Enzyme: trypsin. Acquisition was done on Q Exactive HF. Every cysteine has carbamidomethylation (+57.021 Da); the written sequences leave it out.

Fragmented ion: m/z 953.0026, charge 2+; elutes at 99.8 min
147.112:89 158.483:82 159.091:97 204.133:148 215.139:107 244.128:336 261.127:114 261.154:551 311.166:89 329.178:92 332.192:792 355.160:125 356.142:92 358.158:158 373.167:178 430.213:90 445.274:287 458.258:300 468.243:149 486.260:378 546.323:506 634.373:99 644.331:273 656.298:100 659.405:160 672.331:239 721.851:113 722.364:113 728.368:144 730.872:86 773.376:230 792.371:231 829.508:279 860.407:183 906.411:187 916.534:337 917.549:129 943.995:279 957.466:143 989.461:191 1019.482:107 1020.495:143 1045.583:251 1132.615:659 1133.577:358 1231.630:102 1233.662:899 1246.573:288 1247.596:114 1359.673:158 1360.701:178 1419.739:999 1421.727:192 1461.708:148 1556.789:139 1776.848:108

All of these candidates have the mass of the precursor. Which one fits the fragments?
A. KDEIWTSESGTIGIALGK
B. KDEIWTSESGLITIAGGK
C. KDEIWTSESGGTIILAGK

Answer: B, KDEIWTSESGLITIAGGK. How many b and y ions does each candidate match? 15 for A, 23 for B and 15 for C.

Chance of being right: 0.99
Ion assignments:
* 147.112 = y1
* 204.133 = y2
* 261.154 = y3
* 332.192 = y4
* 445.274 = y5
* 546.323 = y6
* 659.405 = y7
* 829.508 = y9
* 916.534 = y10
* 1045.583 = y11
* 1132.615 = y12
* 1233.662 = y13
* 1419.739 = y14
* 244.128 = b2
* 373.167 = b3
* 486.260 = b4
* 672.331 = b5
* 773.376 = b6
* 860.407 = b7
* 989.461 = b8
* 1246.573 = b11
* 1359.673 = b12
* 730.872 = b13²⁺
* 355.160 = b3-H2O
* 356.142 = b3-NH3
* 468.243 = b4-H2O
* 721.851 = b13-H2O²⁺
* 1556.789 = b14-NH3
* 458.258 = a4
* 943.995 = precursor-H2O²⁺
* 215.139 = internal-IT
* 358.158 = internal-DEI
* 159.091 = Imm-W